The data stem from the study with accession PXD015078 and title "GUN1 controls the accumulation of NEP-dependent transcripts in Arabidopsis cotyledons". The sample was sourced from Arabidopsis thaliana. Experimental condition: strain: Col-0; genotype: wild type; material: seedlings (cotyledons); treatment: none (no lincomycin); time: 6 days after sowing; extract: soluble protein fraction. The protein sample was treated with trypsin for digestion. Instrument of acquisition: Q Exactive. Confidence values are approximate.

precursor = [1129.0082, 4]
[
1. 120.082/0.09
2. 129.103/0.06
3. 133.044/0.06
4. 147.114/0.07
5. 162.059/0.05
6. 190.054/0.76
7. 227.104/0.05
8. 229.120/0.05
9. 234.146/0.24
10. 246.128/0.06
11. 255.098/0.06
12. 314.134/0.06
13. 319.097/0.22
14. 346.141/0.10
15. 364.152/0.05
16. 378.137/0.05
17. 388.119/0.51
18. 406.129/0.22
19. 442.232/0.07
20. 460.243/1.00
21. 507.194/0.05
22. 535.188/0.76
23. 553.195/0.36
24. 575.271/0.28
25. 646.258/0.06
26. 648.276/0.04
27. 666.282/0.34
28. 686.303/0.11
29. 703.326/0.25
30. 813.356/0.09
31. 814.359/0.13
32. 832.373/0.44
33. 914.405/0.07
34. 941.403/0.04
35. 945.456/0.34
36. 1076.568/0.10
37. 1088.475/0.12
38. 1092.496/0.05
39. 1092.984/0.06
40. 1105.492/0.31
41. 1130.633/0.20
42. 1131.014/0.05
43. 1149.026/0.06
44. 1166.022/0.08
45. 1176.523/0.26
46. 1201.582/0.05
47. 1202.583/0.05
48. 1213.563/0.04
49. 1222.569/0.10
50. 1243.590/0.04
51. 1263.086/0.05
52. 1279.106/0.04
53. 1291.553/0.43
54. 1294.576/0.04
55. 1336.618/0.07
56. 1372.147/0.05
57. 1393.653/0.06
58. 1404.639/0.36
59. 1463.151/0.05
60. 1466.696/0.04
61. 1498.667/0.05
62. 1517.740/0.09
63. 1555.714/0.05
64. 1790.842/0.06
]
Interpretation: [Acetyl]-M[Oxidation]ESFLFTSESVNEGHPDKLC[Carbamidomethyl]DQISDAILDAC[Carbamidomethyl]LEQDPESK
Posterior probability: 99%
Molecular formula: C190H294N48O73S3
Error: +2.3 ppm
Backbone bonds with an ion: 21 of 38
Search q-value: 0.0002
Protein: S-adenosylmethionine synthase 4 (METK4, Q9LUT2)
Location: 1-39
Protein's organism: Arabidopsis thaliana
Order not shown by the fragments: S8-I23, S24-D25, P36-E37
Ions assigned: 120.082: imm(F) | 129.103: y1-H2O | 133.044: imm(C(cam)) | 147.114: y1 | 162.059: a1 | 190.054: b1 | 227.104: internal PE | 229.120: internal LD | 234.146: y2 | 255.098: b2-CH4SO | 314.134: internal PES | 319.097: b2 | 346.141: internal ESF-H2O | 364.152: internal ESF | 378.137: a3 | 388.119: b3-H2O | 406.129: b3 | 442.232: y4-H2O | 460.243: y4 | 535.188: b4-H2O | 553.195: b4 | 575.271: y5 | 648.276: b5-H2O | 666.282: b5 | 686.303: y6-NH3 | 703.326: y6 | 813.356: b6 | 814.359: y7-H2O | 832.373: y7 | 914.405: b7 | 945.456: y8 | 1088.475: y9-NH3 | 1105.492: y9 | 1176.523: y10 | 1291.553: y11 | 1372.147: y24-NH3++ | 1404.639: y12 | 1463.151: b25++ | 1498.667: b26++ | 1517.740: y13 | 1790.842: y16